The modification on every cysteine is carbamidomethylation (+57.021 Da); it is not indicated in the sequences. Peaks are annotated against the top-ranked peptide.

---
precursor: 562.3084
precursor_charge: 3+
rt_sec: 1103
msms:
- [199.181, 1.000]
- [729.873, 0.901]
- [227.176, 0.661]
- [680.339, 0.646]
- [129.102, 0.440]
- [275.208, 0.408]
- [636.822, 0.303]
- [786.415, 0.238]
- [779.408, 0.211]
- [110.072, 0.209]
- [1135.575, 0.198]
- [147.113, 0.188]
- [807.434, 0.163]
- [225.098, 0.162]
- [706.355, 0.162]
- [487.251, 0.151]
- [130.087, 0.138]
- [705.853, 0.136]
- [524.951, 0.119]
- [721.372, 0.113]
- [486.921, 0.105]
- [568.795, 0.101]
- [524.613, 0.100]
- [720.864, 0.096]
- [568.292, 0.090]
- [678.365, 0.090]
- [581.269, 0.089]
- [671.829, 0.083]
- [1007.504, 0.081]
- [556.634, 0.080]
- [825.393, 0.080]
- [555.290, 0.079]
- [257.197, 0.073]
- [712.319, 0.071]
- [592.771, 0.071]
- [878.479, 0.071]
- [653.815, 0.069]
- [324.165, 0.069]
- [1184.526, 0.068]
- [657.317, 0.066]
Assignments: 110.072 H immonium, 129.102 y1-H2O, 130.087 y1-NH3, 147.113 y1, 199.181 a2, 225.098 int(SH), 227.176 b2, 257.197 y2-H2O, 275.208 y2, 324.165 int(VSH), 486.921 y13³⁺, 487.251 y13³⁺+i, 524.613 y14³⁺, 524.951 y14³⁺+i, 556.634 parent-NH3³⁺, 568.292 y10²⁺, 568.795 y10²⁺+i, 636.822 y11²⁺, 671.829 y12-NH3²⁺, 678.365 y5, 680.339 y12²⁺, 705.853 b13²⁺, 706.355 b13²⁺+i, 720.864 y13-H2O²⁺, 721.372 y13-H2O²⁺+i, 729.873 y13²⁺, 779.408 y6, 786.415 y14²⁺, 807.434 b8, 878.479 y7, 1135.575 y10
Peptide call: LLVSHGAEVTCKDKK [99%]
Mods: only the fixed ones
Formula: C72H125N21O23S
Theoretical neutral mass: 1683.8978 Da
Mass error: +3.3 ppm
Cleavages seen: 10 of 14
Protein match: Serine/threonine-protein phosphatase 6 regulatory ankyrin repeat subunit A (ANKRD28, O15084)
Location: 191-205
Organism: Homo sapiens
Measured neutral mass: 1683.903 Da
Order not fixed by the main ion series: G6-E8, C11-D13

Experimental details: Source organism: Homo sapiens. The sample was digested using trypsin. Fragmentation by HCD.